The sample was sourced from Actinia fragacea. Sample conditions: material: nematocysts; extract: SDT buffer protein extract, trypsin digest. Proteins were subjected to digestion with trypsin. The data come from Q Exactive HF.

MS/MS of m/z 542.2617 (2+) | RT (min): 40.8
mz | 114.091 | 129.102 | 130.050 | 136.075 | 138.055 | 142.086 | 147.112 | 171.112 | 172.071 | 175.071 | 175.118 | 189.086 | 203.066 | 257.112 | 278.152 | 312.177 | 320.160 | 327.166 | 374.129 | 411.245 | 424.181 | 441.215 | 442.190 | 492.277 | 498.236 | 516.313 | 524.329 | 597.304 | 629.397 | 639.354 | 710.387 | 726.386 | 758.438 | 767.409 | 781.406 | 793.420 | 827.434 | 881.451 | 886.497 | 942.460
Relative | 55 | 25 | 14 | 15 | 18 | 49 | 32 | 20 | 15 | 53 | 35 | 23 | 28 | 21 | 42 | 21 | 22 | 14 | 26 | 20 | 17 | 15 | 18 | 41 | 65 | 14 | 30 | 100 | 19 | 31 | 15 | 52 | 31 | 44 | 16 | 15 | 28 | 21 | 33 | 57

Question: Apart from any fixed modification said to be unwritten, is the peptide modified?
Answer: Modifications to report: none.

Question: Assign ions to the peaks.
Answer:
y1: 147.11
y2: 278.15
y3: 441.22
y4: 498.24
y5: 597.30
y6: 710.39
y7: 767.41
y8: 881.45
b2: 203.07
b4: 374.13
y1-H2O: 129.10
a2: 175.07
internal VGY: 320.16
Y immonium: 136.08

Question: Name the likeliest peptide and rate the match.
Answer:
1. DSNGIVGYMK, probability 0.99

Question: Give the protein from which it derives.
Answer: Protein disulfide-isomerase (LOC116299976, A0A6P8I7L6, Actinia tenebrosa), residues 906 to 915.

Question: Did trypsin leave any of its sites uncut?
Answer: No missed cleavages.

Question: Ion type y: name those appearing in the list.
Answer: y1, y2, y3, y4, y5, y6, y7 and y8.